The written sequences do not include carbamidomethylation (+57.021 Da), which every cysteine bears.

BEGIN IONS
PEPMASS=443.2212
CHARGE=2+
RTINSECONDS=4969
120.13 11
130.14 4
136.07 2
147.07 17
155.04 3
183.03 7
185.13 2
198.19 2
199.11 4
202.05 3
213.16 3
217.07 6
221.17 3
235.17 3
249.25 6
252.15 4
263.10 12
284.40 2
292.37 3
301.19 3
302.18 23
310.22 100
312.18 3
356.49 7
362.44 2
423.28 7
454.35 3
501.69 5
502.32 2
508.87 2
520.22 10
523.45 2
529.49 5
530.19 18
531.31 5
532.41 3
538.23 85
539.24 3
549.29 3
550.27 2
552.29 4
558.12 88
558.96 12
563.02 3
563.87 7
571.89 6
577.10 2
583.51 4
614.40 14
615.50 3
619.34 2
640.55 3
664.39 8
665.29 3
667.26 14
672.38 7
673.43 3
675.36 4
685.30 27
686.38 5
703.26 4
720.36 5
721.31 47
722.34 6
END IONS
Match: EAFDLYK (98%)
Chemical formula: C42H60N8O13 | Mass error: -0.2 ppm | Bonds covered: 5 of 6 | From protein: Inorganic pyrophosphatase (ppa, A0A1Z3NBQ6) | Observed mass: 884.428 Da | Stretches of unproven order: E1-A2
Fragment annotation:
y(2) 310.22
b(5)-H2O 558.12
y(4) 538.23
b(6)-H2O 721.31
y(5) 685.30
y(1) 147.07
y(5)-H2O 667.26
b(5)-H2O 13C 558.96
immonium F 120.13
y(4)-H2O 520.22
b(2)-H2O 183.03
y(3) 423.28
b(6)-H2O 13C 722.34
y(5) 13C 686.38
y(4) 13C 539.24
immonium Y 136.07

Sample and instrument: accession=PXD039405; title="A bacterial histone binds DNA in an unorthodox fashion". Experimental condition: organism: Bdellovibrio bacteriovorus; material: cells; extract: sucrose gradient top fraction (soluble cytosolic proteins); method: LTQ Orbitrap Velos, CID, 120 min stepped gradient. Protease for the digest: trypsin. The fragments were produced by CID. MS2 resolution: low (0.5 m/z tolerance).